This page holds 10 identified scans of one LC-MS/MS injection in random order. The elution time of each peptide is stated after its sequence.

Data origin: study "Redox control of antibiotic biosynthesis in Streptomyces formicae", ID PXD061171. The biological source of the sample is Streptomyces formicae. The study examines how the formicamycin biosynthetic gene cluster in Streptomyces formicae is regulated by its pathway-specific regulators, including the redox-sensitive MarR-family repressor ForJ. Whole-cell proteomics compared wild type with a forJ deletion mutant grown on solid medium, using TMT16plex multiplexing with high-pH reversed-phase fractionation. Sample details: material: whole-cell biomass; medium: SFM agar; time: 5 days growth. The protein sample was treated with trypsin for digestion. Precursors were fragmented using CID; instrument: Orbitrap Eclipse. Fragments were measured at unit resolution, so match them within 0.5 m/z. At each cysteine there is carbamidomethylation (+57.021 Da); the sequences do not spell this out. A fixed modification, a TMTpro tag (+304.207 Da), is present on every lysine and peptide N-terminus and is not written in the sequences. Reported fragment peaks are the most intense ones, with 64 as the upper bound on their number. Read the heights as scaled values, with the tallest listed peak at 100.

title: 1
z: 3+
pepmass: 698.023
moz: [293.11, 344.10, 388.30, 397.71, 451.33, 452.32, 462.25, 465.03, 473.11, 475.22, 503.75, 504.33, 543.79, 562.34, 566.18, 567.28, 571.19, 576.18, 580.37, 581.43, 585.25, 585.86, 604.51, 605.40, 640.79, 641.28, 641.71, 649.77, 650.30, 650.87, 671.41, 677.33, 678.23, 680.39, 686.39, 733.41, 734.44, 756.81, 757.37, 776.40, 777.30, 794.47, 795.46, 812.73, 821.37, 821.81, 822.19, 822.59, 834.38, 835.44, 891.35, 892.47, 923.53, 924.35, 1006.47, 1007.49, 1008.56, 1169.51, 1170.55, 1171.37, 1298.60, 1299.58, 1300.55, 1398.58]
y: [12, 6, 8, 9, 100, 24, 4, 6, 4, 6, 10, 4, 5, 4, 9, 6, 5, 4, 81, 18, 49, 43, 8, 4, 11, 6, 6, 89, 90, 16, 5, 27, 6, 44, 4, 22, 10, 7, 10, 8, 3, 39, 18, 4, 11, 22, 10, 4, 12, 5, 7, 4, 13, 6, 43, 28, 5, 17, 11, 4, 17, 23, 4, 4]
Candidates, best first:
* GIEETGDYEVDEK [very high, 99%]
Labelled peaks:
397.71,y4^2+
451.33,y1
452.32,y1 isotope
462.25,y5^2+
475.22,b2
503.75,b7^2+
543.79,y6^2+
562.34,y2-H2O
580.37,y2
581.43,y2 isotope
585.25,b8^2+
604.51,b3
605.40,b3 isotope
640.79,b9-H2O^2+
650.30,b9^2+
671.41,y9-H2O^2+
677.33,y3-H2O
678.23,y3-H2O isotope
680.39,y9^2+
733.41,b4
734.44,b4 isotope
756.81,b11^2+
776.40,y4-H2O
777.30,y4-H2O isotope
794.47,y4
795.46,y4 isotope
821.81,b12^2+
834.38,b5
835.44,b5 isotope
891.35,b6
892.47,b6 isotope
923.53,y5
924.35,y5 isotope
1006.47,b7
1007.49,b7 isotope
1169.51,b8
1170.55,b8 isotope
1298.60,b9
Elution time: 61.1 minutes

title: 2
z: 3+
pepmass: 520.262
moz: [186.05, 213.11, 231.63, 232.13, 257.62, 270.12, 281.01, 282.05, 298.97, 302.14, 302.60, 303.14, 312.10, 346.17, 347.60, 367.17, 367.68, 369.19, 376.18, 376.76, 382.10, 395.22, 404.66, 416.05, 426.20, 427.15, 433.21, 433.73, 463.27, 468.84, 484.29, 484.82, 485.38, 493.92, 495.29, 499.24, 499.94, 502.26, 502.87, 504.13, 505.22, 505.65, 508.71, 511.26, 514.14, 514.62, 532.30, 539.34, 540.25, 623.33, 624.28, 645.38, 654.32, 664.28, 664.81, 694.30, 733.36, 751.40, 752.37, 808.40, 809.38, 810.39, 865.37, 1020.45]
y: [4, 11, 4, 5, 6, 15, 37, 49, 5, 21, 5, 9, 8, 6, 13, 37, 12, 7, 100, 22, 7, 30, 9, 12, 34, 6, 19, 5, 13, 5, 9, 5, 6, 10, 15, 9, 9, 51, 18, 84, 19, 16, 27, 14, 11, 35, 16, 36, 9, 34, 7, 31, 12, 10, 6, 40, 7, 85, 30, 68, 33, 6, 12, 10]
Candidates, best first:
* GTCANPDLGHGR [very high, 99%]
Labelled peaks:
232.13,y2
270.12,y5^2+
369.19,y3
376.18,y7^2+
426.20,y4
427.15,y4 isotope
433.21,y8^2+
463.27,b2
468.84,y9^2+
514.62,precursor-H2O^3+
539.34,y5
540.25,y5 isotope
623.33,b3
624.28,b3 isotope
654.32,y6
664.28,b10^2+
694.30,b4
733.36,y7-H2O
751.40,y7
752.37,y7 isotope
808.40,b5
809.38,b5 isotope
865.37,y8
1020.45,b7
Elution time: 33.8 minutes

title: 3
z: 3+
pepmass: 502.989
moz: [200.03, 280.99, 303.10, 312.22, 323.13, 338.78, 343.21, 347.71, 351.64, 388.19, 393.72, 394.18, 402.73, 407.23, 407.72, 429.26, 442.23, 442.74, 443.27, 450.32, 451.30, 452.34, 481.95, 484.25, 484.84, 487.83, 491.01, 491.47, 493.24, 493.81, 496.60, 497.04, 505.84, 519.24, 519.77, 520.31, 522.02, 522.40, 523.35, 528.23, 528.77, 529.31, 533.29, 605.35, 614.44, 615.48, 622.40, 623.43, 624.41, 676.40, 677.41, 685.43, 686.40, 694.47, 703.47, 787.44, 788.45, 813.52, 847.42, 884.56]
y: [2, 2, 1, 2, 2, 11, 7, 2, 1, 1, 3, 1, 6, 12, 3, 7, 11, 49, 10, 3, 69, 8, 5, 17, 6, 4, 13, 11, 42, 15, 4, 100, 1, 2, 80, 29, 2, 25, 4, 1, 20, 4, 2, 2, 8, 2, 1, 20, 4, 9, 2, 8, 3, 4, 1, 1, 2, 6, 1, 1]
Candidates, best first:
* VPIAQATAK [very high, 99%]
Labelled peaks:
338.78,y4-H2O^2+
343.21,b4^2+
402.73,y5-H2O^2+
407.23,b5^2+
442.74,b6^2+
451.30,y1
452.34,y1 isotope
484.25,b7-H2O^2+ or b2-NH3
493.24,b7^2+
497.04,precursor-H2O^3+
519.77,b8-H2O^2+
522.40,y2
523.35,y2 isotope
528.77,b8^2+
605.35,y3-H2O
614.44,b3
615.48,b3 isotope
623.43,y3
624.41,y3 isotope
676.40,y4-H2O
677.41,y4-H2O isotope
685.43,b4
686.40,b4 isotope
694.47,y4
813.52,b5
884.56,b6
Elution time: 61.1 minutes

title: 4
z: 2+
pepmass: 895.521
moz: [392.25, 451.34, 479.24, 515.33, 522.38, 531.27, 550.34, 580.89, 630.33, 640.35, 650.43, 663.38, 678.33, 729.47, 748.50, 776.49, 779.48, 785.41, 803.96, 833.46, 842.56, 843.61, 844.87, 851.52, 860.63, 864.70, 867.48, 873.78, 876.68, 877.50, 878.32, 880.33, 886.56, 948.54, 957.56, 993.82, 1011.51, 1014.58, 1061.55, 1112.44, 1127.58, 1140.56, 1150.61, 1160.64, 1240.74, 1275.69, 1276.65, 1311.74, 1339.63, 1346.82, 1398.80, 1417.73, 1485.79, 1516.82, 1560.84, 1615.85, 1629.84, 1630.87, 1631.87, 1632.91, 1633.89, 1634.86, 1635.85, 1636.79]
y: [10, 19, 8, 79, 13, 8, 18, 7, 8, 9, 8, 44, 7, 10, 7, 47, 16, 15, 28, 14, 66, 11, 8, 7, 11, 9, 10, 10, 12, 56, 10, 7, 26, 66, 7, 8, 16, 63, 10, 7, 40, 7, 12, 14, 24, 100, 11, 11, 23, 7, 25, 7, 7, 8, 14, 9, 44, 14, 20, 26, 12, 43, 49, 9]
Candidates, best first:
* SSALIGDLVDAAVVR [very high, 99%]
Labelled peaks:
392.25,b1
451.34,a2
479.24,b2
515.33,y5
522.38,a3
550.34,b3
630.33,y6
663.38,b4
729.47,y7
748.50,a5
776.49,b5
833.46,b6
842.56,y8
843.61,y8 isotope
886.56,precursor-H2O^2+
948.54,b7
957.56,y9
1014.58,y10
1061.55,b8
1127.58,y11
1160.64,b9
1240.74,y12
1275.69,b10
1276.65,b10 isotope
1311.74,y13
1346.82,b11
1398.80,y14
1417.73,b12
1516.82,b13
1615.85,b14
Elution time: 97.2 minutes

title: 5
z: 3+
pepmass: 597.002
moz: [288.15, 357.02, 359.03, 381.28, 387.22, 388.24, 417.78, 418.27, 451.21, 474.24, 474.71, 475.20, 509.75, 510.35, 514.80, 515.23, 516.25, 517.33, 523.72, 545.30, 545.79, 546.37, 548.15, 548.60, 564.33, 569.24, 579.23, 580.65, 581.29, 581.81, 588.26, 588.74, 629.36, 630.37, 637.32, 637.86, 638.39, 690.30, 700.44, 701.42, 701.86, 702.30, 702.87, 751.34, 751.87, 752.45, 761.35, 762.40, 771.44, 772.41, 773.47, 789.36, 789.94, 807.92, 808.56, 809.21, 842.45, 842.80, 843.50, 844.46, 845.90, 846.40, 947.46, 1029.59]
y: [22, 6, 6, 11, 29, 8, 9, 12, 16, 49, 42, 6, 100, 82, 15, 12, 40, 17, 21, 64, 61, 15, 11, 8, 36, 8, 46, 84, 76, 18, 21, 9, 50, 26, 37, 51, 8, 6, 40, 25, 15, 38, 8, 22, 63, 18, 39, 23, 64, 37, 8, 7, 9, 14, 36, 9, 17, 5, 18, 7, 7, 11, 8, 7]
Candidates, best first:
* GADAAAWAAAIEVIR [very high, 99%]
Labelled peaks:
288.15,y2
387.22,y3
388.24,y3 isotope
474.24,b7^2+
509.75,b8^2+
514.80,y9^2+
516.25,y4
517.33,y4 isotope
545.30,b9^2+
548.15,b3
580.65,b10^2+
629.36,y5
630.37,y5 isotope
637.32,b11^2+
690.30,b5
700.44,y6
702.30,b12^2+
751.87,b13^2+
761.35,b6
762.40,b6 isotope
771.44,y7
772.41,y7 isotope
807.92,b14^2+
842.45,y8
947.46,b7
Elution time: 96.1 minutes

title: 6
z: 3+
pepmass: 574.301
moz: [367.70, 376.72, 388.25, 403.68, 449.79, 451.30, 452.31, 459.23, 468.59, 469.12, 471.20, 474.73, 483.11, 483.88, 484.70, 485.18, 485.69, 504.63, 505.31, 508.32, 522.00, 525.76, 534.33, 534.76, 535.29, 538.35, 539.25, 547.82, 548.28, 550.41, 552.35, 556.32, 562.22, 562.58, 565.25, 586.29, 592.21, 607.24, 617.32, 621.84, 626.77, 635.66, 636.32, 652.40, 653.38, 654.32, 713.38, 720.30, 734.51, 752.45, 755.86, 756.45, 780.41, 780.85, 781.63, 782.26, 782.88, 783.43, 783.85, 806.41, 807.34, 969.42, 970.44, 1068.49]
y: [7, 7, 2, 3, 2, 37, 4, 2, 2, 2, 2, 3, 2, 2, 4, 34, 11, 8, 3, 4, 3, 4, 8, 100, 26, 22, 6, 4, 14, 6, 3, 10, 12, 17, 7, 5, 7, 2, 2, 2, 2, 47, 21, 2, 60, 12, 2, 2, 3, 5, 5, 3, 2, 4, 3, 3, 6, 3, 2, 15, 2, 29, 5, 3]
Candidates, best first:
* AEADDYVDSK [very high, 99%]
Labelled peaks:
403.68,b5^2+
451.30,y1
452.31,y1 isotope
485.18,b6^2+
505.31,b2
534.76,b7^2+
538.35,y2
539.25,y2 isotope
548.28,a3
635.66,b9^2+
653.38,y3
654.32,y3 isotope
734.51,y4-H2O
752.45,y4
806.41,b5
807.34,b5 isotope
969.42,b6
970.44,b6 isotope
1068.49,b7
Elution time: 52.7 minutes

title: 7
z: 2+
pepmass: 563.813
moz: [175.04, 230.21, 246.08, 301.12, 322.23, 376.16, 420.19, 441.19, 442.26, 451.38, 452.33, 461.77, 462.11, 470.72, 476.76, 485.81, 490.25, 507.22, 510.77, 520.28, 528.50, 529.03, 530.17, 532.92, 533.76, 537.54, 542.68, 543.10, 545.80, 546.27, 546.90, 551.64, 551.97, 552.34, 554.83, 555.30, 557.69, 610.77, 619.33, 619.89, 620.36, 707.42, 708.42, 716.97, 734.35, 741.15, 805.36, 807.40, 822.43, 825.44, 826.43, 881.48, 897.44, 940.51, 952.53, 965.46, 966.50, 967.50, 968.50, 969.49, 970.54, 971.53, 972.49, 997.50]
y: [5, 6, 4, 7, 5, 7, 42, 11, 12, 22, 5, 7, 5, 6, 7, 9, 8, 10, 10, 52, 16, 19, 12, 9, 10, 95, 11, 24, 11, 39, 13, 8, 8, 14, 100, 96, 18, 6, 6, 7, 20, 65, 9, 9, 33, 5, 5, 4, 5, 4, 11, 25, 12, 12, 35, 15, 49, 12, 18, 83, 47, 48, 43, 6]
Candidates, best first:
* DSLNFAR [very high, 99%]
Labelled peaks:
175.04,y1
246.08,y2
376.16,y3-NH3
420.19,b1
490.25,y4-NH3 or b2-NH3
507.22,y4 or b2
554.83,precursor-H2O^2+
620.36,y5 or b3
707.42,y6
708.42,y6 isotope
734.35,b4
881.48,b5
952.53,b6
Elution time: 57.6 minutes

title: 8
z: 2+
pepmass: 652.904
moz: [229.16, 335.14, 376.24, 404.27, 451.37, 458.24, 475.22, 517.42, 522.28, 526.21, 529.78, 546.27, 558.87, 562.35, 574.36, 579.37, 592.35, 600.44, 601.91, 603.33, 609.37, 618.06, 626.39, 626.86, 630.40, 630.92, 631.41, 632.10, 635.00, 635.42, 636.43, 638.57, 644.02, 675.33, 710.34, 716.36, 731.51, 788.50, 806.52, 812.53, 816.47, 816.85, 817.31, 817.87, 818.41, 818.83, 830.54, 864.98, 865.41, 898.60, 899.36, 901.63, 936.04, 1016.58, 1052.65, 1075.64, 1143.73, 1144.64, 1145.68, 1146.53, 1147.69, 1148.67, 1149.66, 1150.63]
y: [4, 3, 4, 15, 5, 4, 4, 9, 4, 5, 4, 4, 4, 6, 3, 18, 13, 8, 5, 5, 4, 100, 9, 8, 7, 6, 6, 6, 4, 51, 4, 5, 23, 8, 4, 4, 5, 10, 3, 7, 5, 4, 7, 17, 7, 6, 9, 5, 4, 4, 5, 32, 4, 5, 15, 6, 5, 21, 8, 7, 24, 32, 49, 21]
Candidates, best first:
* VLITVWGGR [very high, 99%]
Labelled peaks:
376.24,a1
404.27,b1
451.37,y8^2+
458.24,y4-NH3
475.22,y4
517.42,b2
574.36,y5
630.40,b3
644.02,precursor-H2O^2+
675.33,y6
731.51,b4
788.50,y7
812.53,b5-H2O
830.54,b5
901.63,y8
1016.58,b6
Elution time: 86.2 minutes

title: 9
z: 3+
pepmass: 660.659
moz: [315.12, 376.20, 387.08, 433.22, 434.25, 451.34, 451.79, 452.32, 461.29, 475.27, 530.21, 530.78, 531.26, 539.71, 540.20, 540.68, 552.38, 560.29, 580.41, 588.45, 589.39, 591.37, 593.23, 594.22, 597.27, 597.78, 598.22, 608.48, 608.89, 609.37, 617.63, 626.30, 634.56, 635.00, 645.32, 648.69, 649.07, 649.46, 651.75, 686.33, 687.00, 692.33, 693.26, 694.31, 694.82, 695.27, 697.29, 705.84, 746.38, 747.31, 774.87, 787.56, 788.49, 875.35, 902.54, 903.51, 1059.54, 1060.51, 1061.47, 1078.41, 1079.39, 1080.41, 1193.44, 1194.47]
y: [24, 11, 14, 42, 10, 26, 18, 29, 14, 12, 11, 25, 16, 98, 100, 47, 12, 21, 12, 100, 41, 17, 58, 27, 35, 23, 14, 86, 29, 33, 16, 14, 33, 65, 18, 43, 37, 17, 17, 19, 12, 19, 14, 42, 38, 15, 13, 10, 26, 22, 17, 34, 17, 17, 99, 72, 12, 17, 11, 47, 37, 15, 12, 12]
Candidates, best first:
* GLIAQDPCEVCGGSGR [very high, 99%]
Labelled peaks:
376.20,y4
433.22,y5
434.25,y5 isotope
475.27,b2
540.20,y10^2+
580.41,b8^2+
588.45,b3
589.39,b3 isotope
593.23,y6
594.22,y6 isotope
597.27,y11^2+
645.32,b9^2+
692.33,y7
694.31,b10^2+
774.87,b11^2+
787.56,b5
788.49,b5 isotope
902.54,b6
1078.41,y10
1079.39,y10 isotope
1193.44,y11
Elution time: 59.3 minutes

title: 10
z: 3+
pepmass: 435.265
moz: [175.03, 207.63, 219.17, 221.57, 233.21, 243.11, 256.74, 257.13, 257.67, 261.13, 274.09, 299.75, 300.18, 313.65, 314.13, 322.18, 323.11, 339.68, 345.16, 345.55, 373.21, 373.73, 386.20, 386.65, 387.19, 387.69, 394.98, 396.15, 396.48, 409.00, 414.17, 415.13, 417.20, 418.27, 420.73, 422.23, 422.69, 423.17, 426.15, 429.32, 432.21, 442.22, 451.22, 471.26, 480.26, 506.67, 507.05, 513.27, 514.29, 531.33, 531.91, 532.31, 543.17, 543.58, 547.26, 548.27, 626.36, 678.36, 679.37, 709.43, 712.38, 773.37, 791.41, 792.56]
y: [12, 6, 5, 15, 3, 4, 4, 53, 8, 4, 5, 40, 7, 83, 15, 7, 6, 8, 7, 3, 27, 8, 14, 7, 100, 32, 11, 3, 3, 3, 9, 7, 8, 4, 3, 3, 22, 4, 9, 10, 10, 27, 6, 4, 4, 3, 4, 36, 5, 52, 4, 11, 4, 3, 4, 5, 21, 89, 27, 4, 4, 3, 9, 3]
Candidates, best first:
* HALFVSAVR [very high, 99%]
Labelled peaks:
175.03,y1
221.57,b1^2+
274.09,y2
313.65,b3^2+
339.68,y6^2+
345.16,y3
387.19,b4^2+
414.17,a1 or y4-H2O
422.69,y8-H2O^2+
429.32,precursor-H2O^3+
432.21,y4
442.22,b1
480.26,b6^2+
513.27,b2
531.33,y5
626.36,b3
678.36,y6
679.37,y6 isotope
773.37,b4
791.41,y7
792.56,y7 isotope
Elution time: 58.5 minutes